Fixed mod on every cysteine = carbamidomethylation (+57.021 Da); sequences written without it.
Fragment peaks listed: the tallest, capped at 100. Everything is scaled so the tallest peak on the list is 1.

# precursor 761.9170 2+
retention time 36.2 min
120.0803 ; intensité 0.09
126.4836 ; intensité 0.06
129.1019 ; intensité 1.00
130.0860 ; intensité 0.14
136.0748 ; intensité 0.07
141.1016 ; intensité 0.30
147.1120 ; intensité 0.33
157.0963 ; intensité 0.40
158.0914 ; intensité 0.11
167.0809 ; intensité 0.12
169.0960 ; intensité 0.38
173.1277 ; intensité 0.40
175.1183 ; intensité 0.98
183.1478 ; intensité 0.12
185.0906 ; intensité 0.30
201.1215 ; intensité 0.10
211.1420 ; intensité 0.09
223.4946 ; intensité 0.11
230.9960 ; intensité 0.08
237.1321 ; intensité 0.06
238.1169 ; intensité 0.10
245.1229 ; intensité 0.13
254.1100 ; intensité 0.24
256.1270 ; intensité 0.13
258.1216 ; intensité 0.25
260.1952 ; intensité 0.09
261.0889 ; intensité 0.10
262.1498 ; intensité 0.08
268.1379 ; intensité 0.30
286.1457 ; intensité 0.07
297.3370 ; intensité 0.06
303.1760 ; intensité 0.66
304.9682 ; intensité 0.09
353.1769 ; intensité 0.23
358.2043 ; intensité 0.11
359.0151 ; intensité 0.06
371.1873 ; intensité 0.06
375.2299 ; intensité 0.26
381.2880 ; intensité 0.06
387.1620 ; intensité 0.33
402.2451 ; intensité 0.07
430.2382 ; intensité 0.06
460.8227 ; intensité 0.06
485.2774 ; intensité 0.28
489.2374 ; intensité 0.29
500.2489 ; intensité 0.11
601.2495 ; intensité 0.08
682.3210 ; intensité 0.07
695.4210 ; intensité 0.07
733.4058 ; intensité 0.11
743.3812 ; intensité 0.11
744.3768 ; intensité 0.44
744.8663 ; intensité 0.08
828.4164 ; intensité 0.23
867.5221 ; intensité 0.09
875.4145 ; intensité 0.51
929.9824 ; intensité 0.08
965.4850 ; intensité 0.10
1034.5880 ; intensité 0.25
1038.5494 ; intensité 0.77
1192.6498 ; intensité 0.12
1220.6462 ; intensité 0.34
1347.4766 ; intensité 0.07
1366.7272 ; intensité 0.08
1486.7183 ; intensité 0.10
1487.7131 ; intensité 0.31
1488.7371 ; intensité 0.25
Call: SIQRPLPLEGEQR
Match probability: 0.99
Competing matches: none close
PTMs: none; Explained intensity: 34%; Cleavages seen: 6 of 12; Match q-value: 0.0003; Protein match: NEDD4-binding protein 2-like 2 (N4bp2l2, Q8JZS6); Location: 546-558; Neutral mass: 1521.819 Da; Residues the ladder does not order: S1-I2, Q3-R4, P5-L6, P7-E9, G10-E11
Peak assignments:
* 175.1183 = y1
* 1038.5494 = y9
* 303.1760 = y2
* 173.1277 = a2
* 1220.6462 = b11
* 489.2374 = y4
* 485.2774 = b4
* 1034.5880 = b9
* 828.4164 = y7
* 158.0914 = y1-NH3
* 201.1215 = b2
* 601.2495 = y5-NH3
* 695.4210 = b6
* 286.1457 = y2-NH3

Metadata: Derived from Mus musculus. Experimental condition: material: male germ cells; fraction: fraction 2. Digestion enzyme: trypsin. Recorded with HCD fragmentation (instrument: Q Exactive HF).